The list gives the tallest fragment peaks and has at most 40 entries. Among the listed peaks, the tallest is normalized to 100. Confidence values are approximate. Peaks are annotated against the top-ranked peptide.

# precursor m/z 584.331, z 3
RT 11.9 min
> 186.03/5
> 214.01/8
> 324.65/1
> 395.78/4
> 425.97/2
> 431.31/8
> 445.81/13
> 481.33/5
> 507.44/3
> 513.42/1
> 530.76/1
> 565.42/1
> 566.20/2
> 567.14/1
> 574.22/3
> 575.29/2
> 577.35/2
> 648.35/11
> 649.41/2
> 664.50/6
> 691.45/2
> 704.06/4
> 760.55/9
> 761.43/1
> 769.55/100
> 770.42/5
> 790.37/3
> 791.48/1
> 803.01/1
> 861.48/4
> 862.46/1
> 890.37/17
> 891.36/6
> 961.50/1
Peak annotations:
769.55	y15^2
890.37	y8
445.81	y8^2
760.55	y15-H2O^2
431.31	b9^2
214.01	b2
891.36	y8 isotope
664.50	y13^2
186.03	a2
481.33	y9^2
395.78	b8^2
861.48	b9
790.37	b8
691.45	b7
961.50	y9
862.46	b9 isotope
791.48	b8 isotope
Leading candidate: NVPIPVAVAPTLDM[Oxidation]GLK
Match probability: 90%
Formula: C79H135N19O23S
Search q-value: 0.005
Organism: Drosophila melanogaster

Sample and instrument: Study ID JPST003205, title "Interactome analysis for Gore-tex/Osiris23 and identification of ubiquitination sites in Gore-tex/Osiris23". The biological material was derived from Drosophila melanogaster. Sample details: strain: Schneider 2 (S2) cells; material: cultured cells; medium: Sf-900II serum-free medium. The proteins had been digested by trypsin. Fragment tolerance: 0.5 m/z.